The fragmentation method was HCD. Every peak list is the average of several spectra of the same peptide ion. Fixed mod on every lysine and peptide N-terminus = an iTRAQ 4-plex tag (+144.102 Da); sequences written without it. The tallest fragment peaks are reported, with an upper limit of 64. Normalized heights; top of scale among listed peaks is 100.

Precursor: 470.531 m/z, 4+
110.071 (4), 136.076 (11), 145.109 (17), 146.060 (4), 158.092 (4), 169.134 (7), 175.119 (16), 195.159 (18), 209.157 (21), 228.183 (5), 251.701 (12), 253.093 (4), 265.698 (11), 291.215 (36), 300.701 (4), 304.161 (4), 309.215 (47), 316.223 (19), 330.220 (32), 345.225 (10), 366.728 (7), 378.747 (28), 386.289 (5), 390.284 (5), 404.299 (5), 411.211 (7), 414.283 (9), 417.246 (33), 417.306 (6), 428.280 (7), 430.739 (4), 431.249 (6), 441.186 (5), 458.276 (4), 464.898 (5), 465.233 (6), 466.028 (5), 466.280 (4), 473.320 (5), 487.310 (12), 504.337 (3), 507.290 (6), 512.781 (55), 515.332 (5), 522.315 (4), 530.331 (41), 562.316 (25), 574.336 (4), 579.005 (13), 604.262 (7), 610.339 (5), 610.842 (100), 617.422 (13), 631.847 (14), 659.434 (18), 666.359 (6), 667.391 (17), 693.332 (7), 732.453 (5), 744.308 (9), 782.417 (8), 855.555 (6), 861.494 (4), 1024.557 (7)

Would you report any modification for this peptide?
No.

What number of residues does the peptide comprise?
Residues: 12.

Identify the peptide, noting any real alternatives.
1. KLEPVYEDLGRK (confident, 99%)

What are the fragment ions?
mz,ion
291.215,y1 +K
504.337,y3 +GR
617.422,y4 +L
309.215,y4²⁺
732.453,y5 +D
366.728,y5²⁺
861.494,y6 +E
431.249,y6²⁺
1024.557,y7 +Y
512.781,y7²⁺
562.316,y8²⁺ +V
610.842,y9²⁺ +P
417.306,b1 +K
209.157,b1²⁺
265.698,b2²⁺ +L
659.434,b3 +E
330.220,b3²⁺
378.747,b4²⁺ +P
855.555,b5 +V
428.280,b5²⁺
574.336,b7²⁺ +YE
631.847,b8²⁺ +D
487.310,y3-NH3
300.701,y4-NH3²⁺
666.359,y10-H2O²⁺
466.028,precursor-H2O⁴⁺
466.280,precursor-NH3⁴⁺
604.262,int PVYED
136.076,imm. Y
145.109,intact tag

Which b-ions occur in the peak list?
b1, b2, b3, b4, b5, b7 and b8.

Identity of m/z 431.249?
The annotation at m/z 431.249 is y6²⁺, which stands for the last 6 residues (EDLGRK), charge 2+.

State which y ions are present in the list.
y1, y3, y4, y5, y6, y7, y8 and y9.